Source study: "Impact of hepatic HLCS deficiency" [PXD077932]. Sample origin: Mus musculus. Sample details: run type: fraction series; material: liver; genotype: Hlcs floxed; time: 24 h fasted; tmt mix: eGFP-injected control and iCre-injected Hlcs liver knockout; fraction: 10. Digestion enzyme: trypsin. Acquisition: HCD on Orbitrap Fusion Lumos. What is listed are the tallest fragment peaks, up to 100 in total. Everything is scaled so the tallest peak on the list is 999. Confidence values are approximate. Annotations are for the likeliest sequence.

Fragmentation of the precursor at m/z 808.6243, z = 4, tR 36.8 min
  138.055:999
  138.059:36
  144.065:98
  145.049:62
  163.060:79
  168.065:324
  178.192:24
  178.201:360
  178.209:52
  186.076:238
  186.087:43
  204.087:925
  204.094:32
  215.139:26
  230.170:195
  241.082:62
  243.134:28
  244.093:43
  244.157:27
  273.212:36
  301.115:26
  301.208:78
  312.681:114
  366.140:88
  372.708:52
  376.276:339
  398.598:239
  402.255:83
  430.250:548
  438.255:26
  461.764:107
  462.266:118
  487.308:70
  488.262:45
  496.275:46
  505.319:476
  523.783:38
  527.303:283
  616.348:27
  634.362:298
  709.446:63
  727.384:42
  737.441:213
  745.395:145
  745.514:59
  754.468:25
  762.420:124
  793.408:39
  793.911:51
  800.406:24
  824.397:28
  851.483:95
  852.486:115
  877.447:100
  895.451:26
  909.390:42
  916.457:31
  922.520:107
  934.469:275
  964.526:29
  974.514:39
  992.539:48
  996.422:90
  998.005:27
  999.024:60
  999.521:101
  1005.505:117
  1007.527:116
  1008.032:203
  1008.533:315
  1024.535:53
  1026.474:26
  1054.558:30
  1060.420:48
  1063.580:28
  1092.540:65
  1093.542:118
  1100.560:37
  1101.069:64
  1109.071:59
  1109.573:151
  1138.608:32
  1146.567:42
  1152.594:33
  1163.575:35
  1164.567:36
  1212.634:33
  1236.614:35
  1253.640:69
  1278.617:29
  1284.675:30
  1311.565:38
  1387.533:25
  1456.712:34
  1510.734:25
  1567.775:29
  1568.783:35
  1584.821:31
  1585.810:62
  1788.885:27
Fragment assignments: [(376.276, "y1"), (505.319, "y2"), (634.362, "y3"), (762.420, "y4"), (877.447, "y5"), (934.469, "y6"), (1005.505, "y7"), (1092.540, "y8"), (1163.575, "y9"), (1584.821, "y13"), (301.208, "b1"), (430.250, "b2"), (527.303, "b3"), (737.441, "b5"), (851.483, "b6"), (922.520, "b7"), (487.308, "y2-H2O"), (244.157, "y2-H2O++"), (616.348, "y3-H2O"), (745.395, "y4-NH3"), (372.708, "y4-H2O++"), (916.457, "y6-H2O"), (1567.775, "y13-NH3"), (273.212, "a1"), (402.255, "a2"), (709.446, "a5"), (138.055, "HexNAc fragment"), (144.065, "HexNAc fragment"), (168.065, "HexNAc-2H2O"), (186.076, "HexNAc-H2O"), (204.087, "HexNAc"), (366.140, "HexHexNAc"), (1007.527, "Y0++"), (1109.071, "Y1++"), (186.087, "int NA"), (244.093, "int DQ"), (301.115, "int GDQ"), (230.170, "tag ion"), (852.486, "b6 isotope"), (1008.032, "Y0++ isotope"), (1008.533, "Y0++ 2nd isotope"), (1093.542, "y8 isotope"), (1109.573, "Y1++ isotope"), (1568.783, "y13-NH3 isotope")]
Suggested sequence: [TMT6plex]-AEPPLN[Glycan:HexNAc2Hex5]ASAGDQEEK[TMT6plex] via the M+1 peak
How sure: 0.90
Modified residues: a TMT 6/10/11-plex tag on the N-terminus, an N-glycan of composition HexNAc2Hex5 on N6 and a TMT 6/10/11-plex tag on K15
Molecular formula: C126[13C]8H218N22[15N]2O66
Matched intensity: 72%
Source protein: Hypoxia up-regulated protein 1 (Hyou1, Q9JKR6)
Residues: 926-940
Order taken from the database: P4-L5